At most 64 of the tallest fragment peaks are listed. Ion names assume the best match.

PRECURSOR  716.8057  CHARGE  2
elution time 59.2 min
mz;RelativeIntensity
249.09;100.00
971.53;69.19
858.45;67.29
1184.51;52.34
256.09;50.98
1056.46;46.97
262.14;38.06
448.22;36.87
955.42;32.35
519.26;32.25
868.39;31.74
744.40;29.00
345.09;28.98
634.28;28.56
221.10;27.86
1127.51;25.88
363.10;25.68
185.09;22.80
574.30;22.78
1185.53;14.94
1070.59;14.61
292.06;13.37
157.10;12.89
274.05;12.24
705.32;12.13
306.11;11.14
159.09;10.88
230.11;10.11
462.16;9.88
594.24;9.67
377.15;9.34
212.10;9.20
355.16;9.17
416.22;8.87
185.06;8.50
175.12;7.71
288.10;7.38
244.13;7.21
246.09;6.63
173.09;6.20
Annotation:
262.14  y2
448.22  y3
519.26  y4
634.28  y5
705.32  y6
868.39  y7
955.42  y8
1056.46  y9
1127.51  y10
1184.51  y11
249.09  b2
306.11  b3
377.15  b4
244.13  y2-H2O
185.09  b2-CH4SO
288.10  b3-H2O
221.10  a2
173.09  AT internal
212.10  TGA-H2O internal
230.11  TGA internal
159.09  W immonium
Top hit: M[Oxidation]TGATSYADAWDK
Certainty: 0.99
Modified residues: oxidation on M1; Elemental formula: C61H89N15O23S; Bond coverage: 10 of 12; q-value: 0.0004; Order taken from the database: M1-T2, D12-K13

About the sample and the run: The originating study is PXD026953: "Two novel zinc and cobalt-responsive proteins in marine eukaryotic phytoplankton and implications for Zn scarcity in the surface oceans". Digestion protease: trypsin. Spectra from Q Exactive.